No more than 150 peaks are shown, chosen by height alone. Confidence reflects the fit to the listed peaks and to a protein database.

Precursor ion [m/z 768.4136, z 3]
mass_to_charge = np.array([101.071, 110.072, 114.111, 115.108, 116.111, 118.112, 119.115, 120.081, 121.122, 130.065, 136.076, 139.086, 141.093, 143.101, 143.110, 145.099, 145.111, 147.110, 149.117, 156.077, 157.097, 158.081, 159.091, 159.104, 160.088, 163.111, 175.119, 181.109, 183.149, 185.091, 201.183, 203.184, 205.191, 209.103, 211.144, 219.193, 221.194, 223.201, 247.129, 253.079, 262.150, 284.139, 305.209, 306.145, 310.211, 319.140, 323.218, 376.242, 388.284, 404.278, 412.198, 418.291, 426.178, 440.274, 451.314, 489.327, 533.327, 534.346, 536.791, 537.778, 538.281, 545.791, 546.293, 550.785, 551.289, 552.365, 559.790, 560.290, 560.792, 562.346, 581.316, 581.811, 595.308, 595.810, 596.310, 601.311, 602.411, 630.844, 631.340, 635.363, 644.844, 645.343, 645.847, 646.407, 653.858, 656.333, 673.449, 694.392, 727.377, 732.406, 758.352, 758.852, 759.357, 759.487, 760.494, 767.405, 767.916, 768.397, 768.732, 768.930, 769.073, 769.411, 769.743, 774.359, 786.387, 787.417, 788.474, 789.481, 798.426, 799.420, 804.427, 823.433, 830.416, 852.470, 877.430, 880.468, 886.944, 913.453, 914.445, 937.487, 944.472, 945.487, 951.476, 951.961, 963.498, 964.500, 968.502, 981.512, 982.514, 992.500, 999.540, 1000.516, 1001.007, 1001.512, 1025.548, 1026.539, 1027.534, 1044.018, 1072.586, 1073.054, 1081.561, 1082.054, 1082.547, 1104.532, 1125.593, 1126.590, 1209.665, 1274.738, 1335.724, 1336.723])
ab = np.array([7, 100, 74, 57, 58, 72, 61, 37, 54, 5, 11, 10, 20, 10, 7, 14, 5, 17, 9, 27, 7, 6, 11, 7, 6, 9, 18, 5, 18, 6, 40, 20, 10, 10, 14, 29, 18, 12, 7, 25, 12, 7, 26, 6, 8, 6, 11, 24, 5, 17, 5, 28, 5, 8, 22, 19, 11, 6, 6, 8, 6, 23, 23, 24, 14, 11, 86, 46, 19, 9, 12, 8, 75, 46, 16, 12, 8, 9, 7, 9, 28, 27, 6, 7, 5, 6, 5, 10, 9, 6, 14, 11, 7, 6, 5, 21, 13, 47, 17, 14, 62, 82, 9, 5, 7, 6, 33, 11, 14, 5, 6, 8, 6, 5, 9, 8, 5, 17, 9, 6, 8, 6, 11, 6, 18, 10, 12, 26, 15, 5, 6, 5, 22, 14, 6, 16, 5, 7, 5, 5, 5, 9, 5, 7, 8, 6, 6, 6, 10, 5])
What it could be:
#1 (ac)-SGFSDK(itraq8)PIVIDASGHLTGR (probable, 90%)
Mods: acetylation on the N-terminus and an iTRAQ 8-plex tag on K6
Elemental formula: C94[13C]7H163N28[15N]O32
Theoretical neutral mass: 2302.2224 Da
Error: -1.5 ppm
Cleavages seen: 7 of 18
From protein: Large ribosomal subunit protein uL13 (C7M84_011533, A0A3R7Q736)
Protein positions: 2-20
Protein's organism: Penaeus vannamei
Neutral mass: 2302.219 Da
What each peak is: Imm-H at 110.072; reporter ion at 114.111; reporter ion at 115.108; reporter ion at 116.111; reporter ion at 118.112; reporter ion at 119.115; reporter ion at 121.122; y1 at 175.119; a3 at 306.145; b8-17^2 at 581.316; b9-17^2 at 630.844; b9-17^2+i at 631.340; y7 at 727.377; y8 at 798.426; b13-18^2 at 823.433; y9 at 913.453; b6-17 at 951.476; b6 at 968.502; y10 at 1026.539; y10+i at 1027.534; y11 at 1125.593; y11+i at 1126.590; y13 at 1335.724; y13+i at 1336.723

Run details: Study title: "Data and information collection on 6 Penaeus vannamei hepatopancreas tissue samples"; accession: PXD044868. Organism(s): Penaeus vannamei. Sample details: material: hepatopancreas; treatment: white spot syndrome virus infection; time: 12 h post infection. The protein sample was treated with trypsin for digestion. The data come from Q Exactive HF.